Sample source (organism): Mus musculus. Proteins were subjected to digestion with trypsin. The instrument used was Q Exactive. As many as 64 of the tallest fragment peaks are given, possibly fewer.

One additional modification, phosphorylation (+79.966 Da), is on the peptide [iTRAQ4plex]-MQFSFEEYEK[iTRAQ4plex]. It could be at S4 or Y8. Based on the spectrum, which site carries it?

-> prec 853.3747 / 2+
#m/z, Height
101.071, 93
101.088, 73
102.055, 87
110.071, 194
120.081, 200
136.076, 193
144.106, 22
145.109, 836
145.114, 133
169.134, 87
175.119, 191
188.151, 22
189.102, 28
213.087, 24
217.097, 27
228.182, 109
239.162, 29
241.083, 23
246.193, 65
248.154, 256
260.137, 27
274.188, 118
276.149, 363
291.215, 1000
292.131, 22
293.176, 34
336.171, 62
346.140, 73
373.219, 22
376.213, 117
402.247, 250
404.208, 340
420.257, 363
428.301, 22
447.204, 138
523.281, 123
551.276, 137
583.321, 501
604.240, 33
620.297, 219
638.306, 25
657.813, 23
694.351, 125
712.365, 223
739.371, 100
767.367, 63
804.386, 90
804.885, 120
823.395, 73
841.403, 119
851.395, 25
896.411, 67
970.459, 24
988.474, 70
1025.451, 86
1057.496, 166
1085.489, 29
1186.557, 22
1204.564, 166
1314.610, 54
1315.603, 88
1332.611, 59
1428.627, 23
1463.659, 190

The evidence from y3 at 583.321, y4 at 712.365 and y5 at 841.403 fits S4 and not Y8. Answer: S4 ([iTRAQ4plex]-MQFS[Phospho]FEEYEK[iTRAQ4plex]).

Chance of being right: 99%
Ion assignments: y1 = 291.215, y2 = 420.257, y3 = 583.321, y4 = 712.365, y5 = 841.403, y6 = 988.474, b1 = 276.149, b2 = 404.208, b3 = 551.276, y1-NH3 = 274.188, y2-H2O = 402.247, y4-H2O = 694.351, y5-H2O = 823.395, y6-H2O = 970.459, y7-H3PO4 = 1057.496, y8-H3PO4 = 1204.564, y9-H3PO4 = 1332.611, b4-H3PO4 = 620.297, b5-H3PO4 = 767.367, b6-H3PO4 = 896.411, b7-H3PO4 = 1025.451, a1 = 248.154, a2 = 376.213, a3 = 523.281, precursor-H3PO4²⁺ = 804.386, imm Q = 101.071, imm E = 102.055, imm F = 120.081, imm Y = 136.076, whole tag = 145.109, precursor-H3PO4²⁺+i = 804.885